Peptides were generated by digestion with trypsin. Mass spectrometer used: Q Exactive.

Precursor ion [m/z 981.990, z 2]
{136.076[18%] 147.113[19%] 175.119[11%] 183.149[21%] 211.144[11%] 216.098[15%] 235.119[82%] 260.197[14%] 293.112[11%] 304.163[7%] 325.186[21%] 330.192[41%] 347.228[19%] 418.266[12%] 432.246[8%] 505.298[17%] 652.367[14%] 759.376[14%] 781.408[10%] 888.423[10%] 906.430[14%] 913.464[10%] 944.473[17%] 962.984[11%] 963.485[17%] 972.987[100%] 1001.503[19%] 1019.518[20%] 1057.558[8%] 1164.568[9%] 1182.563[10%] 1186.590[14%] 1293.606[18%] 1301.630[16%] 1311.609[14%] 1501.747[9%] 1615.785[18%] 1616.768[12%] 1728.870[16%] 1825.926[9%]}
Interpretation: HPINSLDEIYEFSASLK (very strong)
Mods: none; Chemical formula: C89H135N21O29; Share of listed intensity explained: 87%; Bond coverage: 15 of 16; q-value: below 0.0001
Marked peaks:
147.113 → y1
260.197 → y2
347.228 → y3
418.266 → y4
505.298 → y5
652.367 → y6
781.408 → y7
944.473 → y8
1057.558 → y9
1186.590 → y10
1301.630 → y11
1501.747 → y13
1615.785 → y14
1728.870 → y15
1825.926 → y16
913.464 → y16 2+
235.119 → b2
906.430 → b8
1019.518 → b9
1616.768 → b14
330.192 → b3-H2O
759.376 → b7-H2O
888.423 → b8-H2O
1001.503 → b9-H2O
1164.568 → b10-H2O
1293.606 → b11-H2O
972.987 → parent-H2O 2+
183.149 → internal PI-CO
211.144 → internal PI
293.112 → internal YE
325.186 → internal PIN
136.076 → imm. Y